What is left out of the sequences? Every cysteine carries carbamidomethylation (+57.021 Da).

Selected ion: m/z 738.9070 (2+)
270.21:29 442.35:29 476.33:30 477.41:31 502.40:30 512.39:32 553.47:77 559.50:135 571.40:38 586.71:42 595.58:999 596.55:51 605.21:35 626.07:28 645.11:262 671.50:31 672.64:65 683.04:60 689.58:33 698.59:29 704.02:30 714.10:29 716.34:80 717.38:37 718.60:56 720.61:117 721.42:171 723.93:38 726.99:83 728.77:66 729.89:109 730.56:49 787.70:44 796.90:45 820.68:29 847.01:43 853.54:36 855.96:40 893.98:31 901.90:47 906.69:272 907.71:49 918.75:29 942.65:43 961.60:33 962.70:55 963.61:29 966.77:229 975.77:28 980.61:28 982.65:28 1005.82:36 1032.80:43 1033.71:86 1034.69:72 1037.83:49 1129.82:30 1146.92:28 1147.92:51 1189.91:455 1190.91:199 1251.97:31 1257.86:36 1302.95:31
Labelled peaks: 502.40 = y4; 559.50 = y5; 672.64 = y6; 906.69 = y8; 1005.82 = y9; 1189.91 = y11; 595.58 = y11^2+; 645.11 = y12^2+; 918.75 = b9; 975.77 = b10; 1302.95 = b13; 553.47 = b6-H2O; 729.89 = precursor-H2O^2+; 907.71 = y8 isotope; 1190.91 = y11 isotope
Sequences that fit: {"TSVPSVYAIGDVIR": "almost certain, 99%"}
Monoisotopic mass: 1475.7984 Da; Mass error: +0.7 ppm; Measured neutral mass: 1475.799 Da; Stretches of unproven order: T1-S2, P4-S5, Y7-A8, D11-I13

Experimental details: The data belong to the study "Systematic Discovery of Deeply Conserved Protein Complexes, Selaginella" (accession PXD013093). The biological source of the sample is Selaginella moellendorffii. The digesting enzyme was trypsin. Measurements were performed with Orbitrap Fusion Lumos as the instrument. Low-resolution MS/MS; allow 0.5 m/z on fragment masses.